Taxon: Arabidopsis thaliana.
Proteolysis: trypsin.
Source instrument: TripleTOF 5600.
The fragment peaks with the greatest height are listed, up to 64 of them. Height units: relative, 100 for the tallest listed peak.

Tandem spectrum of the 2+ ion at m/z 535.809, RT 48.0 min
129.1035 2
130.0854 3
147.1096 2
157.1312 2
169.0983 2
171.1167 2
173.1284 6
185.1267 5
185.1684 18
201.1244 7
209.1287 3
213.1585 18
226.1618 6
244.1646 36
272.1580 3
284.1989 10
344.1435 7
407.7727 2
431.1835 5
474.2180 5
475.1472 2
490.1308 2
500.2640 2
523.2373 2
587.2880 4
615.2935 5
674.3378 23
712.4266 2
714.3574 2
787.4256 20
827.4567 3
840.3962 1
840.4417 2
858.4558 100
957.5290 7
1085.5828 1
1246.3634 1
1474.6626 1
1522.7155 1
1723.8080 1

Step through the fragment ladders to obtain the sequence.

Precursor m/z 535.809, charge 2+, neutral mass 1069.603 Da.

The y-ion series, read from the C-terminus, with a start of 19.018 (water plus a proton):
y2 244.1646: +225.1468 = a mass that would fit K + P
y4 474.2180: +230.0534 = tentatively D + D
y6 674.3378: +200.1198 = a mass that would fit L/I + S, or T + V
y7 787.4256: +113.0878 = L/I
y8 858.4558: +71.0302 = A
y9 957.5290: +99.0732 = V
MH+ minus the last y ion: 113.08 = L/I

With a proton (1.007) as the starting point, the b ladder from the N-terminus reads:
b2 213.1585: +212.1512 = a mass that would fit L/I + V
b3 284.1989: +71.0404 = A
b? 712.4266: +428.2277 = a gap (residues unknown)
b? 827.4567: +115.0301 = D
End of the b ladder to MH+ - H2O: 225.14 = a mass that would fit K + P

b 712.4266 plus y 474.2180 differs from the neutral mass plus two protons by 115.03 = D

These singly charged ions give only part of the sequence: LVAL<gap 200.1198>DD<gap 225.1468>. I and L are not distinguished.

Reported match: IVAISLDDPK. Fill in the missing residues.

200.1198: SL, 200.116 by calculation
225.1468: PK, 225.148 by calculation
Its calculated mass is 1069.602 Da, and the precursor gives 1069.603.

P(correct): 99%
Peak labels:
* 244.1646 = y2
* 474.2180 = y4
* 674.3378 = y6
* 787.4256 = y7
* 858.4558 = y8
* 957.5290 = y9
* 213.1585 = b2
* 284.1989 = b3
* 712.4266 = b7
* 827.4567 = b8
* 129.1035 = y1-H2O
* 130.0854 = y1-NH3
* 840.4417 = y8-H2O
* 185.1684 = a2
* 173.1284 = internal-IS-CO
* 201.1244 = internal-IS
* 344.1435 = internal-LDD